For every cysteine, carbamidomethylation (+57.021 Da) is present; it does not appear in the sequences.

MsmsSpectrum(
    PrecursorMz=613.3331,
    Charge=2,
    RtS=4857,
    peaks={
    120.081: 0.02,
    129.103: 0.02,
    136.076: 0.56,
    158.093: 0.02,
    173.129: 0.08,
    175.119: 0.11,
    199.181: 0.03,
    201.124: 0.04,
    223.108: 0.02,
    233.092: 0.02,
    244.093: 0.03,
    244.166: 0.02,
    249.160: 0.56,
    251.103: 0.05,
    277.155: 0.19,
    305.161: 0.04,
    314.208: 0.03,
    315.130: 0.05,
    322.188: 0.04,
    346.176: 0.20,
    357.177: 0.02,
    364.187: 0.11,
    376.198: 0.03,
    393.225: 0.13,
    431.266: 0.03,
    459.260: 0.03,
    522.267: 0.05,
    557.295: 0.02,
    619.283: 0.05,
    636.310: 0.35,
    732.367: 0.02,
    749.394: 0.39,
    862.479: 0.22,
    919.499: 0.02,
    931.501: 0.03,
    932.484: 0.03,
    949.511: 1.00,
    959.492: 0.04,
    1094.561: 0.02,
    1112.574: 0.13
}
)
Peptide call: LYSLINEAFR
How sure: very high, 99%
Competing matches: n/a
Mods: none
Formula: C57H88N14O16
Protein: Peroxisomal bifunctional enzyme (EHHADH, Q08426)
Neutral mass: 1224.652 Da
Residues the ladder does not order: none
Assignments:
  120.081 immonium F
  136.076 immonium Y
  158.093 y1-NH3
  173.129 int. SL-CO
  175.119 y1
  201.124 int. SL
  223.108 int. YS-CO
  233.092 int. YS-H2O
  244.093 int. NE
  249.160 a2
  251.103 int. YS
  277.155 b2
  305.161 y2-NH3
  314.208 int. SLI
  315.130 int. NEA
  322.188 y2
  346.176 b3-H2O
  357.177 int. INE
  364.187 b3
  376.198 y3-NH3
  393.225 y3
  459.260 b4-H2O
  522.267 y4
  619.283 y5-NH3
  636.310 y5
  732.367 y6-NH3
  749.394 y6
  862.479 y7
  931.501 y8-H2O
  932.484 y8-NH3
  949.511 y8
  1094.561 y9-H2O
  1112.574 y9

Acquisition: Species sampled: Homo sapiens. Sample conditions: clinical group: histologically normal; time: fetal; material: liver; extract: basic reversed-phase peptide fractionation; method: basic reversed-phase fractionation, LTQ Orbitrap Elite; fraction: 03. Frag. method: HCD.